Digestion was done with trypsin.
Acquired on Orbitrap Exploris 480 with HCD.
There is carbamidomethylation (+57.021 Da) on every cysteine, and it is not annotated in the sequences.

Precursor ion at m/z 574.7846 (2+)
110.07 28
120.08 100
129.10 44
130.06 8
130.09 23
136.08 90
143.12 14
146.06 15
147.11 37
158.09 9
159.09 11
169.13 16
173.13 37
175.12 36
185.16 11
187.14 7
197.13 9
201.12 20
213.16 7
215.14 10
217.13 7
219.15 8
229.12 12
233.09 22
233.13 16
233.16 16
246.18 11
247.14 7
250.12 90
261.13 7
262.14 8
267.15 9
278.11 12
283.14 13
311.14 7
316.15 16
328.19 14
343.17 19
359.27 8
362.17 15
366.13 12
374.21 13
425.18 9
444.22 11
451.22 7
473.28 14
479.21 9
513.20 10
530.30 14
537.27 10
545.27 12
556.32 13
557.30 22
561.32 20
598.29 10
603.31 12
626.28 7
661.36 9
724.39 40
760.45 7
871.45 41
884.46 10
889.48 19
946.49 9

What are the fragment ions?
{"imm(F)": 120.08, "y1-H2O": 129.10, "y1-NH3": 130.09, "imm(Y)": 136.08, "y1": 147.11, "int. LV-CO": 185.16, "int. DL-CO": 201.12, "int. LV": 213.16, "int. DL": 229.12, "y2": 246.18, "a2": 250.12, "b2": 278.11, "int. YF-CO": 283.14, "int. YF": 311.14, "int. SDL": 316.15, "int. DLV": 328.19, "y3": 359.27, "int. YSD": 366.13, "b3": 425.18, "int. YSDL": 479.21, "int. FYSD": 513.20, "y5": 561.32, "y6": 724.39, "y7": 871.45}

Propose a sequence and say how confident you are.
NYFYSDLVK
ID confidence: 0.99

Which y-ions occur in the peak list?
y1, y2, y3, y5, y6 and y7.

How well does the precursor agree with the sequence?
Computed m/z 574.7848, giving -0.3 ppm error.

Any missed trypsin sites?
None.